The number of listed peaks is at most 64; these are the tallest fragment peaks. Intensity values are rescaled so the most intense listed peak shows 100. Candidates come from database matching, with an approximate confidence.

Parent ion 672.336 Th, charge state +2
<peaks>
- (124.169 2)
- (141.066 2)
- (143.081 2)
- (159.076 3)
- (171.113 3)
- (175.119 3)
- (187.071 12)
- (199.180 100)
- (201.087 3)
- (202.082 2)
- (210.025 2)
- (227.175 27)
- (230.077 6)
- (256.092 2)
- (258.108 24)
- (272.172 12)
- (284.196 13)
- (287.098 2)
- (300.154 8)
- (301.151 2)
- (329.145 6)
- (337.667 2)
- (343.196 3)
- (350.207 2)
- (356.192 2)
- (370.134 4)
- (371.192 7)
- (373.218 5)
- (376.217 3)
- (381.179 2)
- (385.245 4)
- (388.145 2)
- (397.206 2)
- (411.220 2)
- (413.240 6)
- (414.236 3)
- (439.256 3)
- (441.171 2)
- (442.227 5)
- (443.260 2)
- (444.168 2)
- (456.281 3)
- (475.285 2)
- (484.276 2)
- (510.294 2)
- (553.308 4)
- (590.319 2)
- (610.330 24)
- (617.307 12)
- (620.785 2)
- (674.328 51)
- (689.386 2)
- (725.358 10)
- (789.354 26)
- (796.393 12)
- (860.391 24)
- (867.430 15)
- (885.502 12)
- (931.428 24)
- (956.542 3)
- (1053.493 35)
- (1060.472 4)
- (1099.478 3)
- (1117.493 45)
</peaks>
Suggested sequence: LIGEAAN[+0.9840]GPM[+15.9949]TPR (prob. 99%)
Molecular formula: C56H94N16O20S; Monoisotopic mass: 1342.6551 Da; Share of listed intensity explained: 87%; Bonds covered: 10 of 12; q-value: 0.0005; Protein match: Glutamate dehydrogenase, mitochondrial (gluD, Q54KB7); Protein positions: 356-368; Order not fixed by the main ion series: P9-M10
Peaks accounted for:
| m/z | ion |
|---|---|
| 143.08 | internal AA |
| 159.08 | internal GE-CO |
| 171.11 | internal IG |
| 175.12 | y1 |
| 187.07 | internal GE |
| 199.18 | a2 |
| 201.09 | internal EA |
| 227.18 | b2 |
| 258.11 | internal GEA |
| 272.17 | y2 |
| 284.20 | b3 |
| 300.15 | internal IGE |
| 329.15 | internal GEAA |
| 337.67 | y6++ |
| 356.19 | y3-NH3 |
| 371.19 | internal IGEA |
| 373.22 | y3 |
| 385.25 | a4 |
| 413.24 | b4 |
| 456.28 | a5 |
| 484.28 | b5 |
| 553.31 | y5-CH4SO |
| 610.33 | y6-CH4SO |
| 617.31 | y5 |
| 674.33 | y6 |
| 725.36 | y7-CH4SO |
| 789.35 | y7 |
| 796.39 | y8-CH4SO |
| 860.39 | y8 |
| 867.43 | y9-CH4SO |
| 931.43 | y9 |
| 1053.49 | y11-CH4SO |
| 1060.47 | y10 |
| 1099.48 | y11-H2O |
| 1117.49 | y11 |

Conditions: Species listed for the study: Dictyostelium discoideum and Salmonella enterica subsp. enterica serovar Typhimurium str. 14028S. The protease here was trypsin. How were the spectra acquired? On Q Exactive, using HCD.